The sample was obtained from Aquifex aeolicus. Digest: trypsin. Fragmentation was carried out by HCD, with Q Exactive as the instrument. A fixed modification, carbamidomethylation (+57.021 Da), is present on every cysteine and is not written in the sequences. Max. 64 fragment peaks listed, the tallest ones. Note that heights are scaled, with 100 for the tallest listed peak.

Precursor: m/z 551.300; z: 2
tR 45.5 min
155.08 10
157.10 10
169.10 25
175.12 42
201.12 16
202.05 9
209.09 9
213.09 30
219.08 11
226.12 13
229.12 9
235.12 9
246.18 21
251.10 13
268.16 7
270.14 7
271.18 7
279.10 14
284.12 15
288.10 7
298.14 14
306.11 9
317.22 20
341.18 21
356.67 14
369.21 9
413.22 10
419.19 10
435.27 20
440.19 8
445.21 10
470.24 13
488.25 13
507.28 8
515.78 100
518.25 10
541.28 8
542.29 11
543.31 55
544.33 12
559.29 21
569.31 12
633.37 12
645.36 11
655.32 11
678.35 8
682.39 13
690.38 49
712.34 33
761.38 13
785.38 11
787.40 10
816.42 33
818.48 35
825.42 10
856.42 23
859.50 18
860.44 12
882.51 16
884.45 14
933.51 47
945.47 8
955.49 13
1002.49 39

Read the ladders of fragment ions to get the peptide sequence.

Precursor m/z = 551.300, charge = 2+, neutral mass = 1100.585 Da.

In the y series, reading runs from the C-terminus and begins at water plus a proton (19.018):
y2 246.18: +227.16 = a gap that may be K + V (this step gives no order)
y3 317.22: +71.04 = A
y5 543.31: +226.09 = a gap that may be E + P (this step gives no order)
y6 690.38: +147.07 = F
y7 818.48: +128.10 = K
y8 933.51: +115.03 = D
From the final y ion to the full peptide (MH+): 168.08 = a gap that may be A + P (this step gives no order)

Here is the b series, read from the N-terminus and starting from a proton (1.007):
b2 169.10: +168.09 = a gap that may be A + P (this step gives no order)
b3 284.12: +115.02 = D
b5 559.29: +275.17 = a gap that may be F + K (this step gives no order)
b7 785.38: +226.09 = a gap that may be E + P (this step gives no order)
b8 856.42: +71.04 = A
b9 955.49: +99.07 = V
Difference between MH+ less water and the last b ion: 128.09 = K

Partial sequence: <gap 168.09>DKF<gap 226.09>AVK.

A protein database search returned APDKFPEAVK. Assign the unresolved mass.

AP weighs 168.090, for the gap of 168.09.
PE weighs 226.095, for the gap of 226.09.
Total: 1100.587 Da calculated, 1100.585 Da from the precursor.

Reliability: 99%
Fragment annotation:
| m/z | ion |
|---|---|
| 515.78 | y(9)(2+) |
| 543.31 | y(5) |
| 690.38 | y(6) |
| 933.51 | y(8) |
| 818.48 | y(7) |
| 213.09 | internal PD |
| 169.10 | b(2) |
| 856.42 | b(8) |
| 246.18 | y(2) |
| 559.29 | b(5) |
| 341.18 | internal PDK |
| 317.22 | y(3) |
| 284.12 | b(3) |
| 298.14 | internal PEA |
| 955.49 | b(9) |
| 488.25 | internal PDKF |
| 785.38 | b(7) |
| 542.29 | precursor-H2O(2+) |
| 445.21 | internal FPEA |
| 541.28 | b(5)-H2O |
| 507.28 | y(9)-NH3(2+) |